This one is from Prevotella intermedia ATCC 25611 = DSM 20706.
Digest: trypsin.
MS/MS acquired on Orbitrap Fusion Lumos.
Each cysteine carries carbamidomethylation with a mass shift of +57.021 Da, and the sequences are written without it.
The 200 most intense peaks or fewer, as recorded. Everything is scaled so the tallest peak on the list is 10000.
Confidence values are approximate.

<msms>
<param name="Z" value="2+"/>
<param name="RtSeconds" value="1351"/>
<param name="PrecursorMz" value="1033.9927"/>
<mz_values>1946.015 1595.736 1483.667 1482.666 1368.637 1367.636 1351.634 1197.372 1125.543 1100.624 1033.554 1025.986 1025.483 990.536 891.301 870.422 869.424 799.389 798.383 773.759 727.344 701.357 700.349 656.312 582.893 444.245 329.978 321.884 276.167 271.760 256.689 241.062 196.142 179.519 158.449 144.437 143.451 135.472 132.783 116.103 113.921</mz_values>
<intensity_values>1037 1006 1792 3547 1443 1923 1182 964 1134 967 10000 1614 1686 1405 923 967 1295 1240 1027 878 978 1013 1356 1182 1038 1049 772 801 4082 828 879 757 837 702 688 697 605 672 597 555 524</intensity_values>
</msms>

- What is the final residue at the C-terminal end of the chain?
  Residue: arginine (R).

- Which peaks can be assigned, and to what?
  y2 +TR (276.167) | y5 +HQD (656.312) | y6 +A (727.344) | y7 +A (798.383) | y8 +A (869.424) | y10 +QQ (1125.543) | y12 +QN (1367.636) | y13 +D (1482.666) | y14 +I (1595.736) | b6 (700.349) | precursor-NH3^2+ (1025.483) | b6 isotope (701.357) | y8 isotope (870.422) | precursor-NH3^2+ isotope (1025.986) | y12 isotope (1368.637) | y13 isotope (1483.667)

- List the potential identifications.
  KDDLIDQNQQAAAHQDTR (confident)